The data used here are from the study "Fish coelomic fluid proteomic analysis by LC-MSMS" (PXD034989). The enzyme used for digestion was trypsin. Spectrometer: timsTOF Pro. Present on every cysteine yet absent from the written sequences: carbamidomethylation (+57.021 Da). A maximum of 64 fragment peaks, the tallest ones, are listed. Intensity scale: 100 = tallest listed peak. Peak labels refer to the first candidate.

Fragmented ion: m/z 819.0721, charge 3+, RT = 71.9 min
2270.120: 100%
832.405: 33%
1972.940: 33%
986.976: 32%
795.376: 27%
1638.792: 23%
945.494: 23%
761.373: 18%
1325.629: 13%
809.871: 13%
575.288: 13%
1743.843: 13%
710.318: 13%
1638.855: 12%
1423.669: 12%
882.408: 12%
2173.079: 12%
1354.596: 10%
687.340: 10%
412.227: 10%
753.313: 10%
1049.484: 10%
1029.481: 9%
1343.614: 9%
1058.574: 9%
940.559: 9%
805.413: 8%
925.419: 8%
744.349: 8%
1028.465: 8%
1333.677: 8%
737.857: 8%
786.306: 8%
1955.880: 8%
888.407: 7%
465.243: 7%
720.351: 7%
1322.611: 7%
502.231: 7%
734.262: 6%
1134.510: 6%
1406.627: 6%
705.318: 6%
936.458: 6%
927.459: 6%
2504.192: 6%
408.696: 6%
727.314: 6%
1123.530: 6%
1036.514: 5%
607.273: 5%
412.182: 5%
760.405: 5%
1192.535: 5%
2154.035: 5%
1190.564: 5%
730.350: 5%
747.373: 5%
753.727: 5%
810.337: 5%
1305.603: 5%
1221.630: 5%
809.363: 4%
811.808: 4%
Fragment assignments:
- 2270.120: y19
- 832.405: y6
- 1972.940: y16
- 986.976: y16++
- 945.494: y7
- 761.373: y5
- 575.288: y4
- 1743.843: y14
- 2173.079: y18
- 412.227: y3
- 1058.574: y8
- 744.349: y5-NH3
- 465.243: b5-H2O
- 936.458: y15++
- 927.459: y15-H2O++
- 1036.514: y17++
- 747.373: y12++
- 1221.630: y9
Best candidate: ANPTVTQYSGSQYLLAWYHQK [99%]
Elemental formula: C113H163N29O33 | Precursor neutral mass: 2454.194 Da